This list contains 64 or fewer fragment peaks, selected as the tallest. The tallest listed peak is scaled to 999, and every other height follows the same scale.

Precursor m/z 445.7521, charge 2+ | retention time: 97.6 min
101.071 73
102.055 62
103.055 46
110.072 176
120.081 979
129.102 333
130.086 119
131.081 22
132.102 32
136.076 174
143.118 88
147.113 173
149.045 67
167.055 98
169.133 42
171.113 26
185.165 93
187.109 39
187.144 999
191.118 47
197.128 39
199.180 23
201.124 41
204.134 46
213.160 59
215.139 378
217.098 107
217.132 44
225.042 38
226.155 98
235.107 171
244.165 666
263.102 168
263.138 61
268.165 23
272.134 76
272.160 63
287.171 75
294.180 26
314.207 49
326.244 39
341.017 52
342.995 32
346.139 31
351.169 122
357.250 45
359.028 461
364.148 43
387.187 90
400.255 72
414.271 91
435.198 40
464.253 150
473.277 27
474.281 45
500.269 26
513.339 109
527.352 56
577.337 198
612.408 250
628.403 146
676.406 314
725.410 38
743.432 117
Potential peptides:
1. FDTLGIPK, 99%
Modifications: none; Explained intensity: 40%; Bond coverage: 7 of 7; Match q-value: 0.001; Source protein: Protein FAM98B (FAM98B, Q52LJ0); Protein's organism: Homo sapiens; Neutral mass: 889.490 Da; Termini: one end was not made by the enzyme; Residues whose order the peaks leave open: none
Peak labels:
101.071 73 unassigned
102.055 62 unassigned
103.055 46 unassigned
110.072 176 unassigned
120.081 979 F immonium
129.102 333 y1-H2O
130.086 119 y1-NH3
131.081 22 unassigned
132.102 32 unassigned
136.076 174 unassigned
143.118 88 unassigned
147.113 173 y1
149.045 67 unassigned
167.055 98 unassigned
169.133 42 unassigned
171.113 26 unassigned
185.165 93 unassigned
187.109 39 unassigned
187.144 999 unassigned
191.118 47 unassigned
197.128 39 unassigned
199.180 23 unassigned
201.124 41 unassigned
204.134 46 unassigned
213.160 59 unassigned
215.139 378 unassigned
217.098 107 unassigned
217.132 44 unassigned
225.042 38 unassigned
226.155 98 y2-H2O
235.107 171 a2
244.165 666 y2
263.102 168 b2
263.138 61 unassigned
268.165 23 int(GIP)
272.134 76 unassigned
272.160 63 int(TLG)
287.171 75 unassigned
294.180 26 unassigned
314.207 49 unassigned
326.244 39 unassigned
341.017 52 unassigned
342.995 32 unassigned
346.139 31 b3-H2O
351.169 122 unassigned
357.250 45 y3
359.028 461 unassigned
364.148 43 b3
387.187 90 int(DTLG)
400.255 72 unassigned
414.271 91 y4
435.198 40 unassigned
464.253 150 unassigned
473.277 27 unassigned
474.281 45 unassigned
500.269 26 unassigned
513.339 109 unassigned
527.352 56 y5
577.337 198 unassigned
612.408 250 unassigned
628.403 146 y6
676.406 314 unassigned
725.410 38 unassigned
743.432 117 y7

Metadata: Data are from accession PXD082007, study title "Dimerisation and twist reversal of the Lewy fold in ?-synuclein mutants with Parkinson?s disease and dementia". The sample is from Homo sapiens. Sample details: material: brain; extract: sarkosyl-insoluble fraction; method: label-free LC-MS/MS, Q Exactive Plus. The peptides result from digestion with trypsin. The peptide ions were fragmented by HCD.